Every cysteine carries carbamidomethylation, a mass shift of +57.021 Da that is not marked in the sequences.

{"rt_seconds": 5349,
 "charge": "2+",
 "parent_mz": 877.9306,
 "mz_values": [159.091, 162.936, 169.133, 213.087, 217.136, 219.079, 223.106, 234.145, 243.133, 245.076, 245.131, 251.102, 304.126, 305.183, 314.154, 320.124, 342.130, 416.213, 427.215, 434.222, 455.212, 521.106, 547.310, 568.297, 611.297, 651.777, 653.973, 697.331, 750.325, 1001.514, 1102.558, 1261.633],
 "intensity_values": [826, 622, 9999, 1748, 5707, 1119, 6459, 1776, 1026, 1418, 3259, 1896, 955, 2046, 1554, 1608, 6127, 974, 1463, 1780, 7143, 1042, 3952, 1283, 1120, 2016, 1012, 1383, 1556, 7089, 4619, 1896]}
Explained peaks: y(2) at 234.145 | y(3) at 305.183 | y(4) at 434.222 | y(5) at 547.310 | y(9) at 1001.514 | y(10) at 1102.558 | b(2) at 245.131 | y(4)-H2O at 416.213 | b(3)-H2O at 314.154 | a(2) at 217.136 | int(PDE) at 342.130 | int(PDEI) at 455.212 | int(PDEII) at 568.297
Peptide matches:
#1 LMSYSATPDEIIEASK, probable
Molecular formula: C76H123N17O28S
Error: +1.3 ppm
Bonds covered: 7 of 15
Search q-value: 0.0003

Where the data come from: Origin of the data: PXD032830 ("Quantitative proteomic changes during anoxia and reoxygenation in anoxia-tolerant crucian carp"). Sample conditions: organism: Carassius carassius. Digestion was done with trypsin. The measurements were made on Q Exactive.